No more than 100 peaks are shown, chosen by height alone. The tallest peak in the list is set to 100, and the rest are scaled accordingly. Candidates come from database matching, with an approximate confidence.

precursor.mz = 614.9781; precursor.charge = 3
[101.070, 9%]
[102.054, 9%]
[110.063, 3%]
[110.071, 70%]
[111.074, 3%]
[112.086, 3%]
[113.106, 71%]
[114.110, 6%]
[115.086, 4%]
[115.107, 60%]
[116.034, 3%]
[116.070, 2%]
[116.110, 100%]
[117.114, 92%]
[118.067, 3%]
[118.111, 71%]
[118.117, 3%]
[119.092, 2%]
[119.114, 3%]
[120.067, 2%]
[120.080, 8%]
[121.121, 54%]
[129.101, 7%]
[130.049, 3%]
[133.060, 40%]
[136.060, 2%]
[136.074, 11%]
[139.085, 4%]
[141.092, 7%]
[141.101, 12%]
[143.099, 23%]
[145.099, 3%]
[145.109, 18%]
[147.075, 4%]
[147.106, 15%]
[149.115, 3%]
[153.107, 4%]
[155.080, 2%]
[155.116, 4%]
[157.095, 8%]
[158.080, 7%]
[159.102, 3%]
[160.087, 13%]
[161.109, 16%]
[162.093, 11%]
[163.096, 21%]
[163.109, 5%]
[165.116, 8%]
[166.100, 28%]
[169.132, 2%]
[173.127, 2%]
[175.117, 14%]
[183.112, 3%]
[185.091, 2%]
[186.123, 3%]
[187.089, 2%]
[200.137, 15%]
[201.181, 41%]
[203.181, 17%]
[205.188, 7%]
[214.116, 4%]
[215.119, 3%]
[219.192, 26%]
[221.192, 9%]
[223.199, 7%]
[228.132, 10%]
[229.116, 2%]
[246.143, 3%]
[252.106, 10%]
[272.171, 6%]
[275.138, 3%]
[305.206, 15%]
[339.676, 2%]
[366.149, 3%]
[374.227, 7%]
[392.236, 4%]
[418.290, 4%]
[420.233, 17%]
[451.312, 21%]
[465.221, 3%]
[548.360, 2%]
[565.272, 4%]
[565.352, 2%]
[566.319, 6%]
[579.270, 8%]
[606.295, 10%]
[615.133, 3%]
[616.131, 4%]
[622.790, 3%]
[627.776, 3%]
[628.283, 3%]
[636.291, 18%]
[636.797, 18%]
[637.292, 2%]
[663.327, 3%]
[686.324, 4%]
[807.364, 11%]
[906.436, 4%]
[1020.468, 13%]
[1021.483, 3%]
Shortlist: {"(itraq8)-DADSNVNHNVININ": "99%"}
Modifications: an iTRAQ 8-plex tag on the N-terminus
Molecular formula: C69[13C]7H123N24[15N]O28
Theoretical neutral mass: 1841.9175 Da
Share of listed intensity explained: 57%
Bond coverage: 9 of 13
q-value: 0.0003
Precursor neutral mass: 1841.912 Da
Residues whose order the peaks leave open: A2-D3, S4-N5, V10-N12
Ion assignments: 133.06 = y1, 246.14 = y2, 420.23 = b1, 606.30 = b3, 807.36 = b5, 906.44 = b6, 1020.47 = b7, 579.27 = b8(2+), 636.29 = b9(2+), 228.13 = y2-18, 229.12 = y2-17, 627.78 = b9-17(2+), 392.24 = a1, 366.15 = int. NHN, 110.07 = immonium H, 305.21 = intact tag, 113.11 = reporter ion, 114.11 = reporter ion, 115.11 = reporter ion, 116.11 = reporter ion, 117.11 = reporter ion, 118.11 = reporter ion, 118.12 = reporter ion, 119.11 = reporter ion, 121.12 = reporter ion, 111.07 = immonium H isotope, 628.28 = b9-17(2+) isotope, 636.80 = b9(2+) isotope

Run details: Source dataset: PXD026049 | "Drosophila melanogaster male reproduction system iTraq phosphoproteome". Origin (species): Drosophila melanogaster. The sample: material: male reproductive system (testis, accessory gland, ejaculatory duct, ejaculatory bulb); extract: TiO2 phosphopeptide enrichment; mixed conditions: Wolbachia wMel-infected and uninfected males, 3 replicates each. Proteolytic enzyme: trypsin. Fragmentation: HCD; instrument: Q Exactive HF.